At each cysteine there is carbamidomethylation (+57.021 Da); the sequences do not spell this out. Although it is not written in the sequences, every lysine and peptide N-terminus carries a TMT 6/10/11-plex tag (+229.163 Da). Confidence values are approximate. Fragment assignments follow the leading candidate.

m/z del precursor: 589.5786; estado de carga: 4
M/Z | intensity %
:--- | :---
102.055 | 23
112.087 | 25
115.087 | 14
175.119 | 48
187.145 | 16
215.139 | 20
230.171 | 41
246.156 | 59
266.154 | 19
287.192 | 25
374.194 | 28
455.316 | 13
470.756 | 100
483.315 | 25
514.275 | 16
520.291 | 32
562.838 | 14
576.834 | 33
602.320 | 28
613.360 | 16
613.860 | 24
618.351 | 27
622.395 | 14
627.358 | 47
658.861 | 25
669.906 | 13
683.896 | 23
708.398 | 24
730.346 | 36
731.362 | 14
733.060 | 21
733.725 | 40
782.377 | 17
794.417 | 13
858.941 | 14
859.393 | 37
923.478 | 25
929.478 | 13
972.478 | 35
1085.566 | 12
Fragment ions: 102.055: imm(E), 112.087: imm(R-NH3), 175.119: y1, 187.145: internal LT-CO, 215.139: internal LT, 230.171: intact tag, 246.156: y2, 266.154: y4 2+, 287.192: b1, 374.194: y6 2+, 455.316: a3, 470.756: b7 2+, 483.315: b3, 514.275: y4-NH3, 520.291: b8 2+, 576.834: b9 2+, 602.320: y10 2+, 618.351: b10-H2O 2+, 627.358: b10 2+, 658.861: y11 2+, 683.896: b11 2+, 708.398: y12 2+, 730.346: y6-NH3, 794.417: y14 2+, 858.941: y15 2+, 859.393: y7-NH3, 923.478: b7-NH3, 972.478: y8-NH3, 1085.566: y9-NH3
First choice: GPVREGDVLTLLESEREAR
ID confidence: confident
Runners-up: none
Mods: only the fixed ones
Precursor mass error: +4.1 ppm
Intensity explained: 81%
Bonds covered: 13 of 18
Protein match: Small ribosomal subunit protein eS28 (Rps28, P62858)
Location: 48-66
Order not shown by the fragments: P2-V3, G6-D7, L12-E13, S14-E15, R16-E17

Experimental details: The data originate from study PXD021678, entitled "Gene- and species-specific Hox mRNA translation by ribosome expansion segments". The sample derives from Mus musculus. Experimental condition: strain: C3H/10T1/2; material: cell lysate; extract: 4xS1m aptamer RNA pulldown, RNase A eluate. Enzyme used for proteolysis: trypsin. The mass spectrometer used was LTQ Orbitrap Elite, with HCD as the fragmentation method.